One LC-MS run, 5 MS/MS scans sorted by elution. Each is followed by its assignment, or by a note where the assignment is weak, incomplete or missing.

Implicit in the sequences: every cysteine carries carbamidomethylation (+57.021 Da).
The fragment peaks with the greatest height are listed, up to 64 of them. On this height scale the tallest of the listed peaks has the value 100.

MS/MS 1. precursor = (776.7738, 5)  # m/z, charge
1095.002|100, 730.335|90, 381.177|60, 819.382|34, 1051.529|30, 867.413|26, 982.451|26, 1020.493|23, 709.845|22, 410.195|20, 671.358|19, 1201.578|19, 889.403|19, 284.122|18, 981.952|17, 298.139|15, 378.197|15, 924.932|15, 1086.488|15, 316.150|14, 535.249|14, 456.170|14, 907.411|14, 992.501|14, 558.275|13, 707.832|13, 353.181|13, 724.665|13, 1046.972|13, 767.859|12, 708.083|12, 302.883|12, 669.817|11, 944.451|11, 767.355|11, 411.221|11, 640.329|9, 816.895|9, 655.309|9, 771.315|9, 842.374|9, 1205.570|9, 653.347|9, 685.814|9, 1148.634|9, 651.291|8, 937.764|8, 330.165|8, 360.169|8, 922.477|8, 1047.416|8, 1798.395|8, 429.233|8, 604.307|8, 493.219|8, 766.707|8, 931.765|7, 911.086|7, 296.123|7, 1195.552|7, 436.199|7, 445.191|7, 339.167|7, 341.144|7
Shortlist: {"LLDSLEPPGEPGPSTSIPENDTVDGREEKPAASDSSGK as its M+1 isotope": 0.90}
Explained intensity: 68% | Backbone bonds with an ion: 17 of 37 | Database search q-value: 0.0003 | From protein: TFG protein (Tfg, Q9Z1A1)
Ion assignments: y4 378.197 | y5 493.219 | y7 651.291 | y9 819.382 | y9++ 410.195 | y12 1205.570 | y14++ 709.845 | y15++ 767.355 | y16++ 816.895 | y17++ 867.413 | y18++ 924.932 | y19++ 981.952 | y21++ 1095.002 | y21+++ 730.335 | y27+++ 911.086 | b4 429.233 | b6 671.358 | b9 922.477 | b10 1051.529 | y21-NH3++ 1086.488 | b4-H2O 411.221 | b6-H2O 653.347 | int. PGE 284.122 | int. LDS-H2O 298.139 | int. LDS 316.150 | int. SLE 330.165 | int. PGPS 339.167 | int. PEN 341.144 | int. EPPG 381.177 | int. DSLE 445.191 | int. PEND 456.170 | int. PPGEPG 535.249 | y15++ iso1 767.859 | y19++ iso1 982.451

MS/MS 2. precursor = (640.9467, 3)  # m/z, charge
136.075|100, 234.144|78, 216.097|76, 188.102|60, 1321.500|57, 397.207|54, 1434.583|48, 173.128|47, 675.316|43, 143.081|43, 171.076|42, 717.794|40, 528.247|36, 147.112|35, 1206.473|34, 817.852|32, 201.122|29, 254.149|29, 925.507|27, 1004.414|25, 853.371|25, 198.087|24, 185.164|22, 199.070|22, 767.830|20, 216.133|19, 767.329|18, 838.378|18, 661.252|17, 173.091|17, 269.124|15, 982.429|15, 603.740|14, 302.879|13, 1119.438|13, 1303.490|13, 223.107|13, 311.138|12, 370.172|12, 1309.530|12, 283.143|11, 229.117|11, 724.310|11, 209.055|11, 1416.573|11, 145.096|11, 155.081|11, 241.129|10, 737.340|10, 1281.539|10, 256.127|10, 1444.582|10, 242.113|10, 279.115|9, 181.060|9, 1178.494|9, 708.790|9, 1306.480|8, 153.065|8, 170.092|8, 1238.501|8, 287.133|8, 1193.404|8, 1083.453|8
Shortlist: {"NTATVLDSDGSYFMYSK, carrying a sodium ion in place of a proton (+21.982 Da) at an undetermined site": 0.90}
Ion assignments: y1 147.112 | y2 234.144 | y3 397.207 | y4 528.247 | y5 675.316 | y6 838.378 | y8 982.429 | y9 1119.438 | y10 1206.473 | y10++ 603.740 | y11 1321.500 | y11++ 661.252 | y12 1434.583 | y12++ 717.794 | y13++ 767.329 | y14++ 817.852 | y15++ 853.371 | b2 216.097 | b3 287.133 | b11 1083.453 | y2-H2O 216.133 | y11-H2O 1303.490 | y12-H2O 1416.573 | y12-H2O++ 708.790 | b2-H2O 198.087 | b2-NH3 199.070 | b3-H2O 269.124 | b4-H2O 370.172 | a2 188.102 | int. TA-CO 145.096 | int. TA-H2O 155.081 | int. TA 173.091 | int. TV-CO 173.128 | int. TV 201.122 | int. LD 229.117 | int. FM 279.115 | int. YF-CO 283.143 | int. YF 311.138 | Imm-Y 136.075 | y13++ iso1 767.830

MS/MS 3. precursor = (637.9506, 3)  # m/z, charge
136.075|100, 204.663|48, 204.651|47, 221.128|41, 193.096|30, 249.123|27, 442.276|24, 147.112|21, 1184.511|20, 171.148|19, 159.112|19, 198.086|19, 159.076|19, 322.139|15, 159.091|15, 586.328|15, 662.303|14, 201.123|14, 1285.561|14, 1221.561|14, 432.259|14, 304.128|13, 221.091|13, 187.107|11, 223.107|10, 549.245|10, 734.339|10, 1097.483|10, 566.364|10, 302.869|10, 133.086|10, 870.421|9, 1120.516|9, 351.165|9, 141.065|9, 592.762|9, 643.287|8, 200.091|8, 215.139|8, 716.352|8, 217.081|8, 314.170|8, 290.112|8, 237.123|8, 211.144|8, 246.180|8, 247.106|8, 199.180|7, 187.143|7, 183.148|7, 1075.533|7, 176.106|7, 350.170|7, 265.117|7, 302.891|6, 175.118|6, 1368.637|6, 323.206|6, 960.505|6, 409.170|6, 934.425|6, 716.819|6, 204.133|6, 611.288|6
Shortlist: {"ASGYTFTSYW(+31.99)M(+15.99)HWVK": 0.90}
Explained intensity: 42% | Backbone bonds with an ion: 10 of 14 | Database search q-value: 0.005
Ion assignments: y1 147.112 | y2 246.180 | y3 432.259 | y5 716.352 | y6 934.425 | y7 1097.483 | y7++ 549.245 | y8 1184.511 | y8++ 592.762 | y9 1285.561 | y9++ 643.287 | y10++ 716.819 | b2 159.076 | y5-NH3++ 350.170 | y6-CH4SO 870.421 | y8-CH4SO 1120.516 | y9-CH4SO 1221.561 | y9-CH4SO++ 611.288 | y10-CH4SO 1368.637 | b2-H2O 141.065 | b3-H2O 198.086 | int. GYT-H2O 304.128 | int. GYT 322.139 | int. SGYT 409.170 | Imm-Y 136.075 | Imm-W 159.091

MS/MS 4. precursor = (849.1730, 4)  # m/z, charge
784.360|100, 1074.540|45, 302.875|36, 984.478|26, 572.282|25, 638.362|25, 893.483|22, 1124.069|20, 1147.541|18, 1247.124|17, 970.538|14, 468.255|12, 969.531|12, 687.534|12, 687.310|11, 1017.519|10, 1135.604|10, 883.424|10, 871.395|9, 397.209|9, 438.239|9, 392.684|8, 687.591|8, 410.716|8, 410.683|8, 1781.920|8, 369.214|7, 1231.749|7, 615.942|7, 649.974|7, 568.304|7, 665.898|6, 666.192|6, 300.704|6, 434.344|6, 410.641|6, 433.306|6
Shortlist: {"RVPDGLPSALEQLYLEHN(+0.98)NVYTVPDSYFR": 0.60, "RVPDGLPSALEQLYLEHNN(+0.98)VYTVPDSYFR": 0.25, "RVPDGLPSALEQ(+0.98)LYLEHNNVYTVPDSYFR": 0.10}
From protein: Fibromodulin (Fmod, P50608)
Ion assignments (first sequence): y4 572.282 | y5 687.310 | y6 784.360 | y6++ 392.684 | y7 883.424 | y8 984.478 | y9 1147.541 | y14++ 871.395 | b4 468.255 | b6 638.362 | b9 893.483 | b11 1135.604 | b11++ 568.304 | b18++ 1017.519 | b19++ 1074.540 | b20++ 1124.069 | b9-H2O++ 438.239 | b22-H2O++ 1247.124 | int. LPSA 369.214

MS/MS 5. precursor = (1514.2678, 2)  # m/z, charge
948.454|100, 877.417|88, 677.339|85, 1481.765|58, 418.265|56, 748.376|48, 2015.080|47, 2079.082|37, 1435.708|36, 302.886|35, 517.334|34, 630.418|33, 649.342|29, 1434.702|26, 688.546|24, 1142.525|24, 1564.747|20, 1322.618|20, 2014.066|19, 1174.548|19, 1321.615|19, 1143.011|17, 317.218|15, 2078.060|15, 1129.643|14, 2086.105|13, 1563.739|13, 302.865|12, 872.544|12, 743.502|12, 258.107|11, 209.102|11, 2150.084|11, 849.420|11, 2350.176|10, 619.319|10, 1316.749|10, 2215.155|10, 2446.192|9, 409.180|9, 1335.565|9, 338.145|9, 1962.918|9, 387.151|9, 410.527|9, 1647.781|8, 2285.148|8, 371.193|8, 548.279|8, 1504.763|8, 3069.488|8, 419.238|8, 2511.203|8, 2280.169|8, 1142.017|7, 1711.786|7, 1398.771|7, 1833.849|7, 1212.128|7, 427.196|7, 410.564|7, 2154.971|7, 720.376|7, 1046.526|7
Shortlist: {"Q(+0.98)FAPIHAEAPEFIEMSVEQEILVTGIK": 0.50}
Ion assignments: y3 317.218 | y4 418.265 | y5 517.334 | y6 630.418 | y7 743.502 | y8 872.544 | y10 1129.643 | b22 2511.203 | b4-H2O 427.196 | b6-H2O 677.339 | b7-H2O 748.376 | b8-H2O 877.417 | b9-H2O 948.454 | b11-H2O 1174.548 | b12-H2O 1321.615 | b13-H2O 1434.702 | b14-H2O 1563.739 | int. HA 209.102 | int. EQ 258.107 | int. HAE 338.145 | int. QEI 371.193 | int. EQE 387.151 | int. HAEA 409.180 | int. APIH 419.238 | int. PIHAE 548.279 | int. PIHAEA 619.319 | b12-H2O iso1 1322.618 | b13-H2O iso1 1435.708 | b14-H2O iso1 1564.747

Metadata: Source species: Mus musculus. Recorded for this sample: genotype: wild type; treatment: IgG control pull-down. The proteins were cleaved with trypsin. Data were collected with HCD fragmentation on Q Exactive.